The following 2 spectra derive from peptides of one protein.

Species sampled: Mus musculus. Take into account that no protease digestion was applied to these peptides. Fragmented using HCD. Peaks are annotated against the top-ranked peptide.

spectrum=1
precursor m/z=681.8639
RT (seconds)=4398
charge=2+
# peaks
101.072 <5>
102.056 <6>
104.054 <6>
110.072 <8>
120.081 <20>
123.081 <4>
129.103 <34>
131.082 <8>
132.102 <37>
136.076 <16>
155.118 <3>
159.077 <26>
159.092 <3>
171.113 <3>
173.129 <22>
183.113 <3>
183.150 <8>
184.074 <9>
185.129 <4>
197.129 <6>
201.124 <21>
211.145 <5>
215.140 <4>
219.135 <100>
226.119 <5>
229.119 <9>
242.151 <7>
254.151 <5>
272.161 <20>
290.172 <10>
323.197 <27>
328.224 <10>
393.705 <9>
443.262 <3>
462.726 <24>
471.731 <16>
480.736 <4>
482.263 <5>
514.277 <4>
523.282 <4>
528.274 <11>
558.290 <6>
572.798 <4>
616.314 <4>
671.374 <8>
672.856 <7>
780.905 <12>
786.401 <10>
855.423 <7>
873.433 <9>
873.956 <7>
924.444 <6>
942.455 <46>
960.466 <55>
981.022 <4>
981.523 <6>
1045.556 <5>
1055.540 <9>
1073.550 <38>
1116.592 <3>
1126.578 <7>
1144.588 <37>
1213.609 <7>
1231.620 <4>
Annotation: int(AS-CO) 131.082, y1 132.102, int(AS) 159.077, int(GL) 171.113, int(LA) 185.129, y2-H2O 201.124, y2 219.135, int(DL) 229.119, y3-H2O 272.161, y3 290.172, b8++ 393.705, b5 443.262, b10-H2O++ 471.731, b10++ 480.736, b11-H2O++ 528.274, b6 558.290, b12++ 572.798, b13++ 616.314, b7 671.374, parent-H2O++ 672.856, b8 786.401, b9-H2O 855.423, b9 873.433, b10-H2O 942.455, b10 960.466, a11 1045.556, b11-H2O 1055.540, b11 1073.550, a12 1116.592, b12-H2O 1126.578, b12 1144.588, b13-H2O 1213.609, b13 1231.620
Shortlist:
- KGLGSDLDSSLASL: 0.99

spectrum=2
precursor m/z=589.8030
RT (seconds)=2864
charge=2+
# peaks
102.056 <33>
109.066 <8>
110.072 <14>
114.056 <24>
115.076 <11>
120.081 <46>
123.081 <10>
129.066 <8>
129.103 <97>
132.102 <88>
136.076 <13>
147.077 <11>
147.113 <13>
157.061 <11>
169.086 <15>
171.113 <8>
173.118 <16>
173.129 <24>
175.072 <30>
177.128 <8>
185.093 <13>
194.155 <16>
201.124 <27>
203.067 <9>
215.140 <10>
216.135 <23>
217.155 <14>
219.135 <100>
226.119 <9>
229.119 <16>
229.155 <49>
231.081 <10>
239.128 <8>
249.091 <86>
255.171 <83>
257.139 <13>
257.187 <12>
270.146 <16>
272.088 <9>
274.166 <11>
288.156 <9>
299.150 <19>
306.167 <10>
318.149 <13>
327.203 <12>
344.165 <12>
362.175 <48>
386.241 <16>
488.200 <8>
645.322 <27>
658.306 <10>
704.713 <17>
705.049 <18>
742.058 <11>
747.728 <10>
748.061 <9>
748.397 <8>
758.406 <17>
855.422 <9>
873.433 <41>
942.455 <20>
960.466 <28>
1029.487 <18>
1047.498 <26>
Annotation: y1 132.102, y2-H2O 201.124, b2 216.135, y2 219.135, b6-NH3++ 257.139, y3-H2O 288.156, y3 306.167, b4 386.241, b7 645.322, b8 758.406, b9-H2O 855.422, b9 873.433, b10-H2O 942.455, b10 960.466, b11-H2O 1029.487, b11 1047.498
Shortlist:
- SKGLGSDLDSSL: 0.99

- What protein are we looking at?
  Clathrin coat assembly protein AP180 (Snap91, Q61548).

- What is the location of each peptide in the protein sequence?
  SKGLGSDLDSSL (748-759), KGLGSDLDSSLASL (749-762).

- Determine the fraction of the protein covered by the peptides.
  The coverage comes to 15 of 901 residues, or 2%.